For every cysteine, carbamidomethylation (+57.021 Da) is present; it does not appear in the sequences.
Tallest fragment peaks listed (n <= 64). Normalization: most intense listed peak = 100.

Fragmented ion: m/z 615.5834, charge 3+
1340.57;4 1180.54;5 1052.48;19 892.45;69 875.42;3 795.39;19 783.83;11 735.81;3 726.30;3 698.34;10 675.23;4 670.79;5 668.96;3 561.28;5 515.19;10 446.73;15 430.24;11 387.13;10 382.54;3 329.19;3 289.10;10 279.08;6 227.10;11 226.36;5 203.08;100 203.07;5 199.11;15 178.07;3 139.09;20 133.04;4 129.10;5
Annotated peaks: 329.19: y3, 430.24: y4, 561.28: y5, 698.34: y6, 795.39: y7, 892.45: y8, 446.73: y8^2, 1052.48: y9, 1180.54: y10, 1340.57: y11, 670.79: y11^2, 783.83: y13^2, 279.08: b2, 875.42: y8-17, 726.30: y12-18^2, 199.11: int PE-28, 227.10: int PE, 289.10: int CQ, 387.13: int PEC, 515.19: int PECQ, 675.23: int PECQC, 133.04: C(cam) immonium
Interpretation: MM(+15.99)PECQCPPHMTGPR
ID confidence: uncertain
Also possible: M(+15.99)MPECQCPPHMTGPR (uncertain)
Same sequence; the site is what is uncertain.
Protein: Prolow-density lipoprotein receptor-related protein 1 (Lrp1, Q91ZX7) | Organism: Mus musculus | Neutral mass: 1843.728 Da

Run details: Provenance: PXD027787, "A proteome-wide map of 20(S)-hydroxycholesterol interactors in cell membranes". The analysed material came from Mus musculus. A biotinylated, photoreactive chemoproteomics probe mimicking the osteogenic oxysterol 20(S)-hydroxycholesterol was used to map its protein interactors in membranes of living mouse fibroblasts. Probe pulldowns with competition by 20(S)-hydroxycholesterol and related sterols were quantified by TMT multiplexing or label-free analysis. Sample conditions: strain: NIH3T3; material: cell lysate; extract: biotinylated 20(S)-hydroxycholesterol probe pulldown. Proteins were proteolysed with trypsin. Fragmentation was carried out by HCD.